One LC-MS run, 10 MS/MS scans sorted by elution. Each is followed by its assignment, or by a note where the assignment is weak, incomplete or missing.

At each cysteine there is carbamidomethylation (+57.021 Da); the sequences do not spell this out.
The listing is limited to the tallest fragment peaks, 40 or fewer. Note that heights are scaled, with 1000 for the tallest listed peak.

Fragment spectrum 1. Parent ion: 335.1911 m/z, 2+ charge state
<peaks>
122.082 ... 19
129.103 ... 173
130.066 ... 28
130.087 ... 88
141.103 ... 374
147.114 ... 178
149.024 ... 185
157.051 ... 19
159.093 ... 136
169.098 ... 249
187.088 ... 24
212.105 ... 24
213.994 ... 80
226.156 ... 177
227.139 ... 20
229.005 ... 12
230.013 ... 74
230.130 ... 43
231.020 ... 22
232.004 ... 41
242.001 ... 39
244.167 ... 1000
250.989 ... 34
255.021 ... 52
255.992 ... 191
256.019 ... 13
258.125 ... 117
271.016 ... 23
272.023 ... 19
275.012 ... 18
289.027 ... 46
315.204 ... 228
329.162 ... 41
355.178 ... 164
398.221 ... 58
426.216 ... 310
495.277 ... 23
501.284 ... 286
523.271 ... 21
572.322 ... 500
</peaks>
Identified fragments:
| m/z | ion |
|---|---|
| 244.167 | y2 |
| 572.322 | y5 |
| 141.103 | a2 |
| 426.216 | b4 |
| 501.284 | y4 |
| 169.098 | b2 |
| 315.204 | y3 |
| 147.114 | y1 |
| 226.156 | y2-H2O |
| 129.103 | y1-H2O |
| 355.178 | b3 |
| 159.093 | imm(W) |
| 258.125 | internal AW |
| 130.087 | y1-NH3 |
| 398.221 | a4 |
| 230.130 | internal AW-CO |
| 329.162 | internal AWA |
| 495.277 | a5 |
| 523.271 | b5 |
| 227.139 | y2-NH3 |
Interpretation: PAWAPK
Match confidence: firm, 98%
PTMs: none
Chemical formula: C33H48N8O7
Precursor neutral mass: 668.368 Da

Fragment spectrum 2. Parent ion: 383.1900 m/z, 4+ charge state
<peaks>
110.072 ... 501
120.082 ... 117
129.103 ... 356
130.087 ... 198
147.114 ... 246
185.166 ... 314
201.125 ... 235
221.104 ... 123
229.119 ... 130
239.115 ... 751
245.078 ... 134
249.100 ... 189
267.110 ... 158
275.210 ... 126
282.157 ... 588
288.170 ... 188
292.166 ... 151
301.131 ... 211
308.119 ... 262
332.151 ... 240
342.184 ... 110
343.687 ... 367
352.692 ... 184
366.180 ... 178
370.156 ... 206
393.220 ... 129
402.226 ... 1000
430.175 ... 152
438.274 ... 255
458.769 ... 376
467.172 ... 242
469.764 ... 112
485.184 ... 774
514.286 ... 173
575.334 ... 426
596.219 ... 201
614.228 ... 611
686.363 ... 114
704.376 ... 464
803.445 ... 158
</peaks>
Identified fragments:
| m/z | ion |
|---|---|
| 402.226 | y6^2 |
| 485.184 | b4 |
| 239.115 | b2 |
| 614.228 | b5 |
| 110.072 | imm(H) |
| 704.376 | y5 |
| 575.334 | y4 |
| 458.769 | y7^2 |
| 343.687 | y5-H2O^2 |
| 129.103 | y1-H2O |
| 438.274 | y3 |
| 147.114 | y1 |
| 467.172 | b4-H2O |
| 201.125 | internal VE-CO |
| 301.131 | internal HY |
| 370.156 | b3 |
| 596.219 | b5-H2O |
| 130.087 | y1-NH3 |
| 249.100 | internal EH-H2O |
| 288.170 | y4^2 |
| 352.692 | y5^2 |
| 366.180 | internal VEH |
| 514.286 | y8-H2O^2 |
| 267.110 | internal EH |
| 803.445 | y6 |
| 430.175 | internal EHY |
| 292.166 | internal YK |
| 245.078 | internal DE |
| 229.119 | internal VE |
| 393.220 | y6-H2O^2 |
| 275.210 | y2 |
| 221.104 | b2-H2O |
| 686.363 | y5-H2O |
Interpretation: HTMDELVEHYKK
Match confidence: good, 90%
PTMs: none
Chemical formula: C67H104N18O21S
Precursor neutral mass: 1528.731 Da

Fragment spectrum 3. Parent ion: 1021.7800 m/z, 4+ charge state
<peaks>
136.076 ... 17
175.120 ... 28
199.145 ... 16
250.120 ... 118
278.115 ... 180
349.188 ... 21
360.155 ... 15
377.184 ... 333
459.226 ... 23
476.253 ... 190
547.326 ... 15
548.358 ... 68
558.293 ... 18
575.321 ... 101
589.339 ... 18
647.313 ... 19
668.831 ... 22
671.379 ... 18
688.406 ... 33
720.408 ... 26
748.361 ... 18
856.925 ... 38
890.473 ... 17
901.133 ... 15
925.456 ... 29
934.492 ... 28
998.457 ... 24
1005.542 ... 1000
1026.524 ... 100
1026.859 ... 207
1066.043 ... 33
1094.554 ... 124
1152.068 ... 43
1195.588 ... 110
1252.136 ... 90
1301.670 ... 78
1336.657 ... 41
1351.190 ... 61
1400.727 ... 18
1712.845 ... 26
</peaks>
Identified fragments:
| m/z | ion |
|---|---|
| 1026.859 | y30^3 |
| 1094.554 | y22^2 |
| 1195.588 | y24^2 |
| 1252.136 | y25^2 |
| 1301.670 | y26^2 |
| 1351.190 | y27^2 |
| 1152.068 | y23^2 |
| 1336.657 | y13 |
| 856.925 | y17^2 |
| 1066.043 | y21^2 |
| 925.456 | y18^2 |
| 175.120 | y1 |
| 1712.845 | y17 |
| 998.457 | y10 |
| 668.831 | y13^2 |
| 647.313 | y7 |
| 1400.727 | y28^2 |
| 748.361 | y8 |
| 136.076 | imm(Y) |
| 901.133 | y27^3 |
Interpretation: ARGQVGLVPKN(deam)YVVVLSDGPALHPAHAPQISYTGPSSSGR
Match confidence: speculative, 35%
Other possibilities: ARGQVGLVPKNYVVVLSDGPALHPAHAPQISYTGPSSSGR as its M+1 isotope - speculative, 30%; ARGQ(deam)VGLVPKNYVVVLSDGPALHPAHAPQISYTGPSSSGR - speculative, 25%
Precursor neutral mass: 4083.091 Da

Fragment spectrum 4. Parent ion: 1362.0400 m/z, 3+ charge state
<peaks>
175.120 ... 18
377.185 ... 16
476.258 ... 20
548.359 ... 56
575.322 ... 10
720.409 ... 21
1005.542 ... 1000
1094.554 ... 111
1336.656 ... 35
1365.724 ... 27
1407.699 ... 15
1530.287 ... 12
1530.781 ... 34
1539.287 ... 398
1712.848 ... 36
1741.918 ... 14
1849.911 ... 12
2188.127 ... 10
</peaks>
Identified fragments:
| m/z | ion |
|---|---|
| 1539.287 | y30^2 |
| 1094.554 | y22^2 |
| 1712.848 | y17 |
| 1336.656 | y13 |
| 1530.781 | y30-NH3^2 |
| 476.258 | internal NYVV |
| 175.120 | y1 |
| 377.185 | internal NYV |
| 1407.699 | y14 |
| 1530.287 | y30-H2O^2 |
| 1849.911 | y18 |
| 2188.127 | y22 |
Interpretation: ARGQVGLVPKNYVVVLSDGPALHPAHAPQISYTGPSSSGR as its M+1 isotope
Match confidence: speculative, 30%
Other possibilities: ARGQVGLVPKN(deam)YVVVLSDGPALHPAHAPQISYTGPSSSGR - speculative, 15%; ARGQ(deam)VGLVPKNYVVVLSDGPALHPAHAPQISYTGPSSSGR - speculative, 10%
Precursor neutral mass: 4083.098 Da (M+1 peak)

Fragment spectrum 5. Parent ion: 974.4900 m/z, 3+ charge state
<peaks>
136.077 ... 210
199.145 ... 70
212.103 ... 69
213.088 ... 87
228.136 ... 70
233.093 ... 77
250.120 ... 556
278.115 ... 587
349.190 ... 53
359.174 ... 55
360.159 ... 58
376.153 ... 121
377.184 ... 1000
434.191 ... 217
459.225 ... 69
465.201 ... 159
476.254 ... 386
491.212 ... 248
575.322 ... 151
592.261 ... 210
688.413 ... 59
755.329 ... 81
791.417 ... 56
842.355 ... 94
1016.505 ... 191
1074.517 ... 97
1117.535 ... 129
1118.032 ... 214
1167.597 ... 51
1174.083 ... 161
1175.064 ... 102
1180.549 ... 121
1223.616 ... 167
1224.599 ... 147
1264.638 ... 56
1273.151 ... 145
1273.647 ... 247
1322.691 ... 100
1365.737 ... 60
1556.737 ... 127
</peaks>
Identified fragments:
| m/z | ion |
|---|---|
| 377.184 | b3 |
| 278.115 | b2 |
| 250.120 | a2 |
| 476.254 | b4 |
| 491.212 | y6 |
| 1273.647 | y26^2 13C |
| 434.191 | y5 |
| 1118.032 | y23^2 13C |
| 592.261 | y7 |
| 136.077 | imm(Y) |
| 1016.505 | y21^2 |
| 1223.616 | y25^2 |
| 1174.083 | y24^2 |
| 575.322 | b5 |
| 1273.151 | y26^2 |
| 1117.535 | y23^2 |
| 1556.737 | y16 |
| 1180.549 | y12 |
| 1322.691 | y27^2 |
| 842.355 | y9 |
| 755.329 | y8 |
| 199.145 | internal VV |
| 459.225 | b4-NH3 |
| 1365.737 | b13 |
| 688.413 | b6 |
| 360.159 | b3-NH3 |
| 1264.638 | y26-NH3^2 |
| 359.174 | b3-H2O |
| 349.190 | a3 |
Interpretation: NYVVVLSDGPALHPAHAPQISYTGPSSSG
Match confidence: good, 90%
PTMs: none
Chemical formula: C130H197N35O42
Precursor neutral mass: 2920.448 Da

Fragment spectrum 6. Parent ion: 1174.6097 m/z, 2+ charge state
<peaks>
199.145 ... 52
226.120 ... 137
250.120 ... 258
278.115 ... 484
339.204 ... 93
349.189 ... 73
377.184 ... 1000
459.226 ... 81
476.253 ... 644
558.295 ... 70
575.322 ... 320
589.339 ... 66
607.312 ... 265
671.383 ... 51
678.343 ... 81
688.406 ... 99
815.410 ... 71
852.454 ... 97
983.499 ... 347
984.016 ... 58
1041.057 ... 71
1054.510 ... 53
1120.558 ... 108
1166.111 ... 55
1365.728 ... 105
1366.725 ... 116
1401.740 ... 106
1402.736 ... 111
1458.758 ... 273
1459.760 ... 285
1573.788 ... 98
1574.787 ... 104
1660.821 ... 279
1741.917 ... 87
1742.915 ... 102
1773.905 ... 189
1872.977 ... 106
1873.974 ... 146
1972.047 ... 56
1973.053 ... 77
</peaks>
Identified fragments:
| m/z | ion |
|---|---|
| 377.184 | b3 |
| 476.253 | b4 |
| 278.115 | b2 |
| 983.499 | y9 |
| 575.322 | b5 |
| 1459.760 | y14 13C |
| 1660.821 | y16 |
| 1458.758 | y14 |
| 607.312 | y5 |
| 250.120 | a2 |
| 1773.905 | y17 |
| 1873.974 | y18 13C |
| 226.120 | internal PQ |
| 1366.725 | b13 13C |
| 1402.736 | y13 13C |
| 1120.558 | y10 |
| 1872.977 | y18 |
| 1401.740 | y13 |
| 1365.728 | b13 |
| 1574.787 | y15 13C |
| 1742.915 | b17 13C |
| 688.406 | b6 |
| 1573.788 | y15 |
| 339.204 | internal PQI |
| 1741.917 | b17 |
| 459.226 | b4-NH3 |
| 678.343 | y6 |
| 1973.053 | y19 13C |
| 349.189 | a3 |
| 815.410 | y7 |
| 558.295 | b5-NH3 |
| 984.016 | b19^2 |
| 1972.047 | y19 |
| 199.145 | internal VV |
| 671.383 | b6-NH3 |
Interpretation: NYVVVLSDGPALHPAHAPQISY
Match confidence: firm, 99%
PTMs: none
Chemical formula: C108H162N28O31
Precursor neutral mass: 2347.205 Da

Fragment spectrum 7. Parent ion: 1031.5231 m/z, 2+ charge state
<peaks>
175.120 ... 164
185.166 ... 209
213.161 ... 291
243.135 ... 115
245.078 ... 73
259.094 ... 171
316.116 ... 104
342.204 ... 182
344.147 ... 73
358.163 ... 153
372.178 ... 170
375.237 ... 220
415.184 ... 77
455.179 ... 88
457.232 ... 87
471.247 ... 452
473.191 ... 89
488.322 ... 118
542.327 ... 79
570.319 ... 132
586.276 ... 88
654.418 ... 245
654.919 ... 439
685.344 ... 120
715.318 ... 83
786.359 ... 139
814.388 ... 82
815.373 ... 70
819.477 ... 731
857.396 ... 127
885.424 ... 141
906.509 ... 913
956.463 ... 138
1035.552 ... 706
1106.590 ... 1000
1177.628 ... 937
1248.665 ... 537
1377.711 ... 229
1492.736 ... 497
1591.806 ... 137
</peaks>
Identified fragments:
| m/z | ion |
|---|---|
| 1106.590 | y10 |
| 1177.628 | y11 |
| 906.509 | y8 |
| 819.477 | y7 |
| 1035.552 | y9 |
| 1248.665 | y12 |
| 1492.736 | y14 |
| 471.247 | b4 |
| 213.161 | b2 |
| 1377.711 | y13 |
| 375.237 | y3 |
| 185.166 | a2 |
| 342.204 | b3 |
| 259.094 | internal EE |
| 372.178 | internal LEE |
| 175.120 | y1 |
| 358.163 | internal EEV |
| 885.424 | b8 |
| 956.463 | b9 |
| 1591.806 | y15 |
| 570.319 | b5 |
| 685.344 | b6 |
| 488.322 | y4 |
| 243.135 | internal LE |
| 316.116 | internal DEA |
| 473.191 | internal EEVD |
| 814.388 | b7 |
| 415.184 | internal VDEA |
| 245.078 | internal DE |
| 344.147 | internal EVD |
Interpretation: VLEEVDEAAAESPSFLSLR
Match confidence: firm, 99%
PTMs: none
Chemical formula: C90H144N22O33
Precursor neutral mass: 2061.032 Da

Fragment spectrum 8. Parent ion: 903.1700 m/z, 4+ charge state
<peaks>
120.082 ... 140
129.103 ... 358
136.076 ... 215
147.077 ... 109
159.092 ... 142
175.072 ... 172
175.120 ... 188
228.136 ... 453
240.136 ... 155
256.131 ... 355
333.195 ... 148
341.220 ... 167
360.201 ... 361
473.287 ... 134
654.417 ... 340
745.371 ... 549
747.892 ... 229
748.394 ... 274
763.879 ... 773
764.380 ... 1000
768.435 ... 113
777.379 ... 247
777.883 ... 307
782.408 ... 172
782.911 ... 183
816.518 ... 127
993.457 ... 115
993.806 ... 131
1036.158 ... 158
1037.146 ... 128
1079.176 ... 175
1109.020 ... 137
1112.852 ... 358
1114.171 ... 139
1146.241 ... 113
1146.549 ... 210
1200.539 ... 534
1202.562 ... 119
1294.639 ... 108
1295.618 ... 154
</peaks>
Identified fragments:
| m/z | ion |
|---|---|
| 745.371 | y5 |
| 1200.539 | y9 |
| 129.103 | y1-H2O |
| 1112.852 | y27^3 |
| 256.131 | b3-H2O |
| 777.883 | y12-NH3^2 13C |
| 777.379 | y12-NH3^2 |
| 1079.176 | y26^3 |
| 175.072 | b2 |
| 1036.158 | y25^3 |
| 333.195 | y2 |
| 159.092 | imm(W) |
| 120.082 | imm(F) |
| 1109.020 | y18^2 |
| 147.077 | a2 |
Interpretation: SSVTEEELNFEKGETMEVIEKPENDPEWWK
Match confidence: good, 90%
PTMs: none
Chemical formula: C159H237N37O57S
Precursor neutral mass: 3608.651 Da

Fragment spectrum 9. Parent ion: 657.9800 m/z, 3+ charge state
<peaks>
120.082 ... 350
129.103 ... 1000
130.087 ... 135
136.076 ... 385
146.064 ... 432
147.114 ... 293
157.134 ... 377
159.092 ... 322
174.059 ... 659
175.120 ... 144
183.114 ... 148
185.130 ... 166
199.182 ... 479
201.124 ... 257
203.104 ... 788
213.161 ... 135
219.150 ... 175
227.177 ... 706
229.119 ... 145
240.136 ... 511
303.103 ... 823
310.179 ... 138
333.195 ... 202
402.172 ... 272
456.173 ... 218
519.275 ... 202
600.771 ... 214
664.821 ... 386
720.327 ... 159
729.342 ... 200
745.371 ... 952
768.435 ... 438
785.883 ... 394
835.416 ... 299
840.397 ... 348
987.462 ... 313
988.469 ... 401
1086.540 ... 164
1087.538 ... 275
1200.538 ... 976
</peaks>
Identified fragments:
| m/z | ion |
|---|---|
| 129.103 | y1-H2O |
| 1200.538 | y9 |
| 745.371 | y5 |
| 303.103 | b2 |
| 174.059 | b1 |
| 146.064 | a1 |
| 785.883 | y12^2 |
| 664.821 | y10^2 |
| 159.092 | imm(W) |
| 835.416 | y13^2 |
| 147.114 | y1 |
| 402.172 | b3 |
| 201.124 | internal EV-CO |
| 456.173 | internal PEND |
| 600.771 | y9^2 |
| 333.195 | y2 |
| 519.275 | y3 |
| 729.342 | y11^2 |
| 229.119 | internal EV |
| 213.161 | internal VI |
| 130.087 | y1-NH3 |
Interpretation: (ac)-MEVIEKPENDPEWWK
Match confidence: firm, 99%
PTMs: acetylation on the N-terminus
Chemical formula: C90H130N20O28S
Precursor neutral mass: 1970.918 Da

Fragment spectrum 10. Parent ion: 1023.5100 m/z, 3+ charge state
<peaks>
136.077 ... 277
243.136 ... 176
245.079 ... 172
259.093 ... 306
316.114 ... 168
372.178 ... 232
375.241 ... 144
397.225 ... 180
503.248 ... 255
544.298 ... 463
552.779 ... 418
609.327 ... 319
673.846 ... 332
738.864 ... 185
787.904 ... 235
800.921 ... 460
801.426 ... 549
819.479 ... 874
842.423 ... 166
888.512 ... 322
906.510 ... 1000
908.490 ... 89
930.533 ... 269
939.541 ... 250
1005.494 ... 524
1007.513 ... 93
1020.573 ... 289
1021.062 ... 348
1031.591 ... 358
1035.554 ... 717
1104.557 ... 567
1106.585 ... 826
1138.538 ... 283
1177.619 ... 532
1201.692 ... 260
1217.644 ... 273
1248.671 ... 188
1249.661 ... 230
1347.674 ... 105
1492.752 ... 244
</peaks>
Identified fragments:
| m/z | ion |
|---|---|
| 906.510 | y8 |
| 819.479 | y7 |
| 1106.585 | y10 |
| 1035.554 | y9 |
| 1104.557 | y20-NH3^2 |
| 1177.619 | y11 |
| 888.512 | y8-H2O |
| 259.093 | internal EE |
| 136.077 | imm(Y) |
| 1492.752 | y14 |
| 787.904 | y15-NH3^2 |
| 372.178 | internal LEE |
| 1248.671 | y12 |
| 243.136 | internal LE |
| 245.079 | internal DE |
| 316.114 | internal DEA |
| 375.241 | y3 |
Interpretation: (ac)-IGWFPSNYVLEEVDEAAAESPSFLSLR
Match confidence: good, 90%
PTMs: acetylation on the N-terminus
Chemical formula: C141H206N32O45
Precursor neutral mass: 3067.508 Da

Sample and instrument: Sample origin: Homo sapiens. Fragmentation | HCD.